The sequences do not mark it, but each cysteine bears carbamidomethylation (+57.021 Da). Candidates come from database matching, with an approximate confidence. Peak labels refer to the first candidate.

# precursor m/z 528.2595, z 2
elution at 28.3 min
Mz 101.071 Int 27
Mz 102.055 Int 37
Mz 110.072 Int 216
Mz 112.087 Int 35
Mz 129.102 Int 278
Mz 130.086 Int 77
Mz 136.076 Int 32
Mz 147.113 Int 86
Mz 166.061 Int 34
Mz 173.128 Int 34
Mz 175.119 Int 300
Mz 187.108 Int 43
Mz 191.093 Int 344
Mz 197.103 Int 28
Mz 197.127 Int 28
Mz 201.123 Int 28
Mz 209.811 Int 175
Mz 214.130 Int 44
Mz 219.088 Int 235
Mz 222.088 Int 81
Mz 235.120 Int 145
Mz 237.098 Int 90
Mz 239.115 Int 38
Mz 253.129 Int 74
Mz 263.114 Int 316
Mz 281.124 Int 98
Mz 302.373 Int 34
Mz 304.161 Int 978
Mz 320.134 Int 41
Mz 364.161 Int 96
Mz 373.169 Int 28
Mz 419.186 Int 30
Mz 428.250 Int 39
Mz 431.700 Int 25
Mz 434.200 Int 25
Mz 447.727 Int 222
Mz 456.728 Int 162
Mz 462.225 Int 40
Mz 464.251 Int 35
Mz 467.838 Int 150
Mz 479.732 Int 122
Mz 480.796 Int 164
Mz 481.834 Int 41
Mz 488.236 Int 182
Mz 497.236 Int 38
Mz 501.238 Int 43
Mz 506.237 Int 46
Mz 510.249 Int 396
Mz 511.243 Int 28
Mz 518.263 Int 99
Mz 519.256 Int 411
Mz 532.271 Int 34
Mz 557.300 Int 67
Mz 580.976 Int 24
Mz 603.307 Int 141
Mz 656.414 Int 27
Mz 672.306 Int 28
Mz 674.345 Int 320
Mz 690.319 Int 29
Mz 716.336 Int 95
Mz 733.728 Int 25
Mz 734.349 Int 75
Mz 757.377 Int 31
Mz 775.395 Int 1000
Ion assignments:
* 175.119 = y1
* 304.161 = y2
* 419.186 = y3
* 532.271 = y4
* 603.307 = y5
* 674.345 = y6
* 775.395 = y7
* 456.728 = y8²⁺
* 281.124 = b2
* 757.377 = y7-H2O
* 447.727 = y8-H2O²⁺
* 263.114 = b2-H2O
* 364.161 = b3-H2O
* 506.237 = b5-H2O
* 734.349 = b7-H2O
* 253.129 = a2
* 519.256 = precursor-H2O²⁺
* 239.115 = int HT
* 102.055 = imm(E)
* 110.072 = imm(H)
* 112.087 = imm(R-NH3)
Suggested sequence: (ac)-THTAAIDER
Probability: 99%
Mods: acetylation on the N-terminus | Elemental formula: C43H70N14O17 | Mass error: +0.1 ppm | Share of listed intensity explained: 56% | Bonds covered: 8 of 8 | Organism: Homo sapiens

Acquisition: Taxon: Homo sapiens. Sample conditions: material: cultured breast cancer cells. Proteins were digested with trypsin. Fragmentation | HCD.